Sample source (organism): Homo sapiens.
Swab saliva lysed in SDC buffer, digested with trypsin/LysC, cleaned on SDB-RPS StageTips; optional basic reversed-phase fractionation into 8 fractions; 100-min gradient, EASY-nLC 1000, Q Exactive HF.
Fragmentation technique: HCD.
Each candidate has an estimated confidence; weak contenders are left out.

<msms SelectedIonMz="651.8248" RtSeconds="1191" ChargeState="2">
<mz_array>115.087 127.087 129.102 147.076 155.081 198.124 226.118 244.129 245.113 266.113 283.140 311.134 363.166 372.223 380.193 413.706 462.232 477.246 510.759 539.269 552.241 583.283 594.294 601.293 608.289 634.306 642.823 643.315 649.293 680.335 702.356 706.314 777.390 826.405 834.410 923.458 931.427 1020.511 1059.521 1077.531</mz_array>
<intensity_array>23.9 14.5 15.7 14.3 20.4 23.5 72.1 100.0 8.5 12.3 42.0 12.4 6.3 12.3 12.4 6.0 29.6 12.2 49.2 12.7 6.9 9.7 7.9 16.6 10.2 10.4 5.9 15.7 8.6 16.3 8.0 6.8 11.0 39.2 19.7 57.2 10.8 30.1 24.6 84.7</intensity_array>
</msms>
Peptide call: PQGPPPQGGN[+0.9840]KPQ, probability 99%
Modifications: deamidation on N10 | Precursor mass error: -1.0 ppm | Matched intensity: 83% | Observed mass: 1301.635 Da | Residues whose order the peaks leave open: P1-Q2, P6-Q7, G8-N10
Peak annotations:
ion	m/z
y1	147.076
y2	244.129
y3	372.223
y6	601.293
y8	826.405
y8++	413.706
y9	923.458
y9++	462.232
y10	1020.511
y10++	510.759
y11	1077.531
y11++	539.269
b2	226.118
b3	283.140
b4	380.193
b5	477.246
b7	702.356
b10	931.427
b11	1059.521
b3-NH3	266.113
b4-NH3	363.166
a2	198.124
precursor-H2O++	642.823
precursor-NH3++	643.315
int(GP-CO)	127.087
int(GP)	155.081
int(PPQGGN[+0.9840])	552.241
int(PQGGN[+0.9840]K)	583.283